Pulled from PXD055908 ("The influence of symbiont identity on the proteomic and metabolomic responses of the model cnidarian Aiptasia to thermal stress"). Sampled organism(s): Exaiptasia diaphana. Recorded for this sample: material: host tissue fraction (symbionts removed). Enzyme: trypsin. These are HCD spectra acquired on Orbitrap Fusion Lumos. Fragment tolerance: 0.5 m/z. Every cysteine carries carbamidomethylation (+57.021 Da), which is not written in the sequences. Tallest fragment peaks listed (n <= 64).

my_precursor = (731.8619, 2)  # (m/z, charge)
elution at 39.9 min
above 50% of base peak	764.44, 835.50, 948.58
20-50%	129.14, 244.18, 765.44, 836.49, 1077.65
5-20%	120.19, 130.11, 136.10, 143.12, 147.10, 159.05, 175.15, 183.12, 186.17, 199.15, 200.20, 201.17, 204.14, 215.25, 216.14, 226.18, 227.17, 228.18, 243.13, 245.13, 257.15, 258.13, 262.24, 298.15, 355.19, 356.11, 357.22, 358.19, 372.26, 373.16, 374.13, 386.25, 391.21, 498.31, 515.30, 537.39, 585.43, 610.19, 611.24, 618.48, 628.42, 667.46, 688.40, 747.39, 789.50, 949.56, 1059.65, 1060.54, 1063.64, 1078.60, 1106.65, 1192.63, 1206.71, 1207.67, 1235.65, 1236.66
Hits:
1. AANEELAPLYESR, 99%
PTMs: none | Error: -0.5 ppm | Share of listed intensity explained: 64% | Cleavages seen: 10 of 12 | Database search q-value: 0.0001 | Source protein: Uncharacterized protein (A0A913WWD4) | Taxon: Exaiptasia diaphana | Measured neutral mass: 1461.709 Da | Stretches of unproven order: L9-Y10
Fragment matches: 136.10 = immonium Y, 143.12 = b2, 175.15 = y1, 244.18 = y2-H2O, 257.15 = b3, 262.24 = y2, 358.19 = a4, 373.16 = y3-H2O, 386.25 = b4, 391.21 = y3, 498.31 = b5-NH3, 515.30 = b5, 537.39 = y4-NH3, 611.24 = b6-NH3, 628.42 = b6, 667.46 = y5, 747.39 = y6-NH3, 764.44 = y6, 765.44 = y6 M+1, 835.50 = y7, 836.49 = y7 M+1, 948.58 = y8, 949.56 = y8 M+1, 1059.65 = y9-H2O, 1077.65 = y9, 1078.60 = y9 M+1, 1206.71 = y10, 1207.67 = y10 M+1